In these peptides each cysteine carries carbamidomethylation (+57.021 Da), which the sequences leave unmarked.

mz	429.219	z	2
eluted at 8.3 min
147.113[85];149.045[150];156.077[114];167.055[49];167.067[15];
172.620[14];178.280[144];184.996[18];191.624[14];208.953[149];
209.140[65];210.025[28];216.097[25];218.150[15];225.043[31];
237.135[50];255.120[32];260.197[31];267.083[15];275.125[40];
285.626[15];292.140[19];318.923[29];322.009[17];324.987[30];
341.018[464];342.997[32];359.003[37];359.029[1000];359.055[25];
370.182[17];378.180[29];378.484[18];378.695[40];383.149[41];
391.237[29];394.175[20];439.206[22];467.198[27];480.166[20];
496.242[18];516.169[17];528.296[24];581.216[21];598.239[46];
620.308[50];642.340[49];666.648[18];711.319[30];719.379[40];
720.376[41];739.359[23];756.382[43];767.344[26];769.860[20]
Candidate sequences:
- TNNHMLK | 0.90
Modifications: none
Bonds covered: 6 of 6
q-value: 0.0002
Neutral mass: 856.423 Da
Fragment matches: y1 +K (147.113); y2 +L (260.197); y3 +M (391.237); y4 +H (528.296); y5 +N (642.340); y6 +N (756.382); y6 2+ (378.695); b2 +TN (216.097); b4 +NH (467.198); b5 +M (598.239); b6 +L (711.319); y6-NH3 (739.359); y6-NH3 2+ (370.182); b5-NH3 (581.216); a4 (439.206)

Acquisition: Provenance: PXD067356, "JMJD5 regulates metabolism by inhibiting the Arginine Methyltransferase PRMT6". Species listed for the study: Homo sapiens and Mus musculus. Conditions of this sample: genotype: JMJD5 wild type. Protein cleavage by trypsin. Recorded with HCD fragmentation (instrument: Orbitrap Fusion Lumos).